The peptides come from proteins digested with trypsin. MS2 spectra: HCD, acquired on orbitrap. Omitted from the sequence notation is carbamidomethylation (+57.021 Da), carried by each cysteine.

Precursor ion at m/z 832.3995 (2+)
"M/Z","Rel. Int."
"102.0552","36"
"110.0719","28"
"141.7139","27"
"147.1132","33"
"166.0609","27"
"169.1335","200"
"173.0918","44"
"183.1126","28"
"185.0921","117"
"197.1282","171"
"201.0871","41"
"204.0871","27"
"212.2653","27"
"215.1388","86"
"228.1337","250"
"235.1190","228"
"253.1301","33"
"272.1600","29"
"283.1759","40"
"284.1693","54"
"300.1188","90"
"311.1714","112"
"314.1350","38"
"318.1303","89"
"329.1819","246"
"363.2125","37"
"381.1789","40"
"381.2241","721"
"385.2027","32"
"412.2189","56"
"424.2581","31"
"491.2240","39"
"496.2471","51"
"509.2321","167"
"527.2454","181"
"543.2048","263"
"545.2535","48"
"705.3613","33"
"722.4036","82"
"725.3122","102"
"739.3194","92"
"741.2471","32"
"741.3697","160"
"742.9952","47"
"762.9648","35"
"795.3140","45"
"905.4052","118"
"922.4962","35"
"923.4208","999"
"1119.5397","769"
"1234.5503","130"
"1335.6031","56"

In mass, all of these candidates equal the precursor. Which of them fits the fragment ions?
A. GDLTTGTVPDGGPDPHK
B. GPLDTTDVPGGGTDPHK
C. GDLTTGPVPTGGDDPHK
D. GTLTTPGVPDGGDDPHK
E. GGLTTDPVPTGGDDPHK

Result: E, GGLTTDPVPTGGDDPHK.

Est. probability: 0.99
Identified fragments: 923.4208 [y9], 1119.5397 [y11], 381.2241 [y3], 543.2048 [int. PTGGDD], 228.1337 [b3], 329.1819 [b4], 235.1190 [int. PH], 169.1335 [int. PV-28], 527.2454 [b6-18], 197.1282 [int. PV], 741.3697 [b8], 1234.5503 [y12], 905.4052 [y9-18], 311.1714 [b4-18], 725.3122 [y7], 300.1188 [int. TTD-18], 318.1303 [int. TTD], 215.1388 [int. LT], 412.2189 [b5-18], 1335.6031 [y13], 284.1693 [y2], 496.2471 [y4], 545.2535 [b6], 314.1350 [int. TDP], 363.2125 [y3-18], 147.1132 [y1], 272.1600 [int. GLT], 110.0719 [immonium H]